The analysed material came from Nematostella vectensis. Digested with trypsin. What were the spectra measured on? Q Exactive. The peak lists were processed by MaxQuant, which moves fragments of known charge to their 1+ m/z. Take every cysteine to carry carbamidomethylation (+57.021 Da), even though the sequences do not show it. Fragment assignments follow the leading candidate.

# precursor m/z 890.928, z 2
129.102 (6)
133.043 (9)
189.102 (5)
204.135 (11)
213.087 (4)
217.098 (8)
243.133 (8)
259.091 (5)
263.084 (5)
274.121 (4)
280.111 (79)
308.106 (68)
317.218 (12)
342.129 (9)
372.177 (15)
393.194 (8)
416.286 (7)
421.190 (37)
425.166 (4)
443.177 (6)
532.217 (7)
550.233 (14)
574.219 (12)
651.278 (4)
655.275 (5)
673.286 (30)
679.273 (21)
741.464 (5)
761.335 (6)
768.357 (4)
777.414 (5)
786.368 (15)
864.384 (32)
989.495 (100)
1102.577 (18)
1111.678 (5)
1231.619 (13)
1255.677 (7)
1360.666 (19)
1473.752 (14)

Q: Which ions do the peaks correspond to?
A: y2 = 204.135; y3 = 317.218; y4 = 416.286; y7 = 777.414; y9 = 989.495; y10 = 1102.577; y11 = 1231.619; y12 = 1360.666; y13 = 1473.752; b2 = 308.106; b3 = 421.190; b4 = 550.233; b5 = 679.273; y1-H2O = 129.102; b4-H2O = 532.217; a1 = 133.043; a2 = 280.111; a3 = 393.194; a5 = 651.278; internal-PD = 213.087; internal-IE = 243.133; internal-EE = 259.091; internal-PDE = 342.129; internal-IEE = 372.177; internal-PDET = 443.177; internal-PDETM = 574.219; internal-PDETMV = 673.286

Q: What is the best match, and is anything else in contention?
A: CFIEEIPDETMVIGK
Confidence: confident, 99%

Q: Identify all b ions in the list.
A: b2, b3, b4 and b5.

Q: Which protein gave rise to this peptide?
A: GOLD domain-containing protein (NEMVEDRAFT_v1g171497, A7SK51), residues 31 to 45.

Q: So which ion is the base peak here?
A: The peak at m/z 989.495 is assigned to y9, which represents the last 9 residues (PDETMVIGK), charge 1+.